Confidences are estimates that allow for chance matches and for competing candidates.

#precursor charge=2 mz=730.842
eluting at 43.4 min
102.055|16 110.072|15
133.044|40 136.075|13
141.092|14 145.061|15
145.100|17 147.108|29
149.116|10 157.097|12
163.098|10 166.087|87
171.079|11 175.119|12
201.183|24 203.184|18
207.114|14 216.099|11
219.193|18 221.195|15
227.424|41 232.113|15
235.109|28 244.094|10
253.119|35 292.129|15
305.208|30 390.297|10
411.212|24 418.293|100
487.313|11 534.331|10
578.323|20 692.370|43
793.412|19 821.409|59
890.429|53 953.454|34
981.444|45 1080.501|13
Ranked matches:
#1 (+304.21)-LC(+57.02)NEC(+57.02)VAGSF (prob. 0.99)
Modifications: an iTRAQ 8-plex tag on the N-terminus, carbamidomethylation on C2 and carbamidomethylation on C5
Backbone bonds with an ion: 8 of 9
Precursor neutral mass: 1459.669 Da
Stretches of unproven order: A7-G8
Fragment assignments:
- y1, 166.087
- y2, 253.119
- b1, 418.293
- b2, 578.323
- b3, 692.370
- b4, 821.409
- b5, 981.444
- b6, 1080.501
- y2-18, 235.109
- y3-18, 292.129
- a1, 390.297
- a4, 793.412
- internal GS, 145.061
- internal AGS, 216.099
- internal NE, 244.094
- E immonium, 102.055
- C(cam) immonium, 133.044

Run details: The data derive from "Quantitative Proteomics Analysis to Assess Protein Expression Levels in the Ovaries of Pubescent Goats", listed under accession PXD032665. Source organism: Capra hircus. The digestion used trypsin. For these measurements the instrument was Q Exactive HF.